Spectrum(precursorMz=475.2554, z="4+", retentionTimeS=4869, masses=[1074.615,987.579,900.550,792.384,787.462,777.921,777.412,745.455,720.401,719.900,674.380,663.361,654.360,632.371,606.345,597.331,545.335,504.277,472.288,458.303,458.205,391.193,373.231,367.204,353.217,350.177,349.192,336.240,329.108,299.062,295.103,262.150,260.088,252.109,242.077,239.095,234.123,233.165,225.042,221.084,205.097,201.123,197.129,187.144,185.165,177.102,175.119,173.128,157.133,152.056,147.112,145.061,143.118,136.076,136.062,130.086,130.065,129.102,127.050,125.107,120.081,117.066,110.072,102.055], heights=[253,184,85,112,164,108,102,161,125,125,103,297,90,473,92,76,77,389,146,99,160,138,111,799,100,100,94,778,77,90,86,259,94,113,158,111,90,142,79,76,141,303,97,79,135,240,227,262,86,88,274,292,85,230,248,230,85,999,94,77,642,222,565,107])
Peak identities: 102.055 = imm. E | 110.072 = imm. H | 129.102 = y1-H2O | 130.086 = y1-NH3 | 147.112 = y1 | 173.128 = a2 | 201.123 = b2 | 242.077 = internal-GSD-H2O | 252.109 = internal-GGH | 260.088 = internal-GSD | 545.335 = y4 | 597.331 = y10-H2O(2+) | 606.345 = y10(2+) | 654.360 = y12-H2O(2+) | 663.361 = y12(2+) | 674.380 = y5 | 719.900 = y13(2+) | 720.401 = y13(2+) M+1 | 777.412 = y14(2+) | 777.921 = y14(2+) M+1 | 787.462 = y6 | 900.550 = y7 | 987.579 = y8 | 1074.615 = y9
Best candidate: LSGSDLGGHSSLLERLEK - 99%
Elemental formula: C80H136N24O29
Monoisotopic mass: 1896.9905 Da
Error: +1.0 ppm
Matched intensity: 39%
Protein's organism: Homo sapiens
Measured neutral mass: 1896.992 Da
Order taken from the database: L1-S2, G3-S4, R15-E17

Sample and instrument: Sample: Homo sapiens. Recorded for this sample: material: peripheral blood mononuclear cells; treatment: inflammatory stimulation; extract: nuclear proteins; method: Q Exactive LC-MS/MS. The protease used was trypsin. The experiment used HCD for fragmentation.